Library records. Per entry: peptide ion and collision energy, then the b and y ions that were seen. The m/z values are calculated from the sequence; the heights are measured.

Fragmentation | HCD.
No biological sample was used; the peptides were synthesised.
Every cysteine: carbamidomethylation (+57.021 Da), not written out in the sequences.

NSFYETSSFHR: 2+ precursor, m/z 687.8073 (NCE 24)
175.119	13	y1+
202.082	28	b2+
312.178	11	y2+
349.151	64	b3+
432.204	2	y7++
459.246	8	y3+
512.214	12	b4+
513.736	15	y8++
546.278	14	y4+
587.270	63	y9++
630.786	30	y10++
633.310	31	y5+
641.257	7	b5+
734.358	54	y6+
742.304	3	b6+
863.401	69	y7+
1026.464	100	y8+
1173.532	27	y9+
1200.496	5	b10+

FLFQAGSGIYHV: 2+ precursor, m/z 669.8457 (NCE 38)
255.145	100	y2+
261.160	67	b2+
408.228	5	b3+
418.208	45	y3+
588.314	11	y5+
675.346	7	y6+
732.367	26	y7+
803.405	35	y8+
931.463	6	y9+
1078.532	11	y10+

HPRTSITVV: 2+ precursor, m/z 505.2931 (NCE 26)
118.086	14	y1+
217.155	22	y2+
235.119	5	b2+
290.154	1	b5++
318.202	3	y3+
346.696	7	b6++
397.219	76	b7++
436.764	2	y8++
446.754	100	b8++
579.300	2	b5+
692.384	20	b6+
793.432	57	b7+
872.520	54	y8+
892.500	27	b8+

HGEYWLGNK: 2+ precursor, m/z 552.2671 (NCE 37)
147.113	61	y1+
195.088	100	b2+
216.134	1	y4++
244.100	1	b4++
261.156	52	y2+
318.177	95	y3+
324.130	72	b3+
337.140	18	b5++
393.682	2	b6++
431.261	53	y4+
487.194	88	b4+
617.341	20	y5+
673.273	95	b5+
780.404	11	y6+
786.357	24	b6+
843.378	23	b7+
909.446	7	y7+
957.421	5	b8+
966.468	35	y8+

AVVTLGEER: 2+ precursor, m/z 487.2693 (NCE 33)
171.113	65	b2+
175.119	11	y1+
270.181	10	b3+
302.158	3	y5++
304.162	20	y2+
352.682	2	y6++
371.229	6	b4+
433.204	4	y3+
490.226	60	y4+
603.310	53	y5+
704.357	100	y6+
803.426	82	y7+

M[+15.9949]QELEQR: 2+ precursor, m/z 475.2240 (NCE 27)
175.119	14	y1+
273.156	2	y4++
276.101	35	b2+
303.178	43	y2+
405.144	24	b3+
432.220	40	y3+
518.228	6	b4+
545.304	76	y4+
647.271	4	b5+
674.347	100	y5+
802.405	21	y6+

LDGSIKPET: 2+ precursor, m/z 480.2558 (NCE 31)
120.066	27	y1+
229.118	97	b2+
286.140	13	b3+
346.161	100	y3+
373.172	36	b4+
474.256	73	y4+
587.340	19	y5+
674.372	10	y6+
731.393	96	y7+
840.446	6	b8+
846.420	94	y8+

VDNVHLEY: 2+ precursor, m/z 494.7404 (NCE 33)
182.081	100	y1+
215.103	56	b2+
311.124	5	y2+
329.146	21	b3+
428.214	6	b4+
561.267	88	y4+
565.273	37	b5+
660.335	14	y5+
678.357	23	b6+
774.378	36	y6+
807.400	23	b7+
889.405	93	y7+

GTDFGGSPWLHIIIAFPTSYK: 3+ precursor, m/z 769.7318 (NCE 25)
147.113	2	y1+
159.076	8	b2+
274.103	20	b3+
371.692	1	y6++
421.172	8	b4+
478.193	5	b5+
535.215	2	b6+
595.309	10	y5+
622.247	6	b7+
634.807	2	b12++
645.366	1	y11++
691.349	4	b13++
742.377	10	y6+
813.414	10	y7+
843.474	34	y14++
886.990	11	y15++
915.501	29	y16++
926.498	13	y8+
944.012	100	y17++
1017.546	30	y18++
1039.582	9	y9+
1075.059	21	y19++
1152.666	2	y10+
1289.725	4	y11+